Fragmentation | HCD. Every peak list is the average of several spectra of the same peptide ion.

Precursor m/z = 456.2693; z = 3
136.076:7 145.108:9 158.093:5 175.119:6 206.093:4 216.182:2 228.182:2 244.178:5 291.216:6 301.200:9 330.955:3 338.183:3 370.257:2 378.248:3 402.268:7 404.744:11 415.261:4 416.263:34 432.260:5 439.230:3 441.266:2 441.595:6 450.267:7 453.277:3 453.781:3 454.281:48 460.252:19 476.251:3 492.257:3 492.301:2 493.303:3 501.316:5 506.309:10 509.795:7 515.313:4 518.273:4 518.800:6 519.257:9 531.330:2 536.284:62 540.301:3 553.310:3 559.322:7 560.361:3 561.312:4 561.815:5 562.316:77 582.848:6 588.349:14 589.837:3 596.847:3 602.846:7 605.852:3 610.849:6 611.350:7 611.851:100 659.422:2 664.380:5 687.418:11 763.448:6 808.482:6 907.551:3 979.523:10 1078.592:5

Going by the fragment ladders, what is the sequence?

The 3+ precursor ion, m/z 456.2693, has neutral mass 1365.786 Da.

Here is the y series, read from the C-terminus and starting from water plus a proton (19.018):
y1 175.119: +156.101 = R
y2 338.183: +163.064 = Y
y3 439.230: +101.047 = T
y4 536.284: +97.054 = P
y5 808.482: +272.198 = K(+144.10)
y6 907.551: +99.069 = V
Beyond the last y ion, up to the whole peptide (MH+): 459.24 = a gap (could be E + W, after taking off the terminal +144.10, in either order)

b-ion series, N-terminus onward, starting at 1.007 (a proton):
b1 244.178: +243.171 = V with the terminal +144.10
b3 460.252: +216.074 = a gap (could be C + L/I, or D + T, or E + S, in either order)
b4 559.322: +99.070 = V

These steps get as far as (itraq4)-V<gap 216.074>VK(itraq4)PTYR, leaving the gaps open.

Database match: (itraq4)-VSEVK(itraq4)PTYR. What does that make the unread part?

216.074 = SE (calculated 216.075)
The peptide's calculated mass is 1365.786 Da.

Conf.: very strong, 99%
Assigned peaks: 562.316 y8^2; 536.284 y4; 454.281 y6^2; 416.263 b5^2; 460.252 b3; 588.349 SEVK(itraq4) internal; 404.744 y5^2; 506.309 b7-18^2; 519.257 y4-17; 145.108 cleaved tag; 559.322 b4; 450.267 parent-18^3; 509.795 y7-18^2; 136.076 imm. Y; 808.482 y5; 175.119 y1; 518.800 y7^2; 244.178 b1; 501.316 EVK(itraq4) internal; 432.260 a3; 158.093 y1-17; 515.313 b7^2; 518.273 y4-18; 439.230 y3; 596.847 b8^2; 553.310 y8-18^2; 338.183 y2; 907.551 y6; 216.182 a1; 370.257 K(itraq4)P internal; 531.330 a4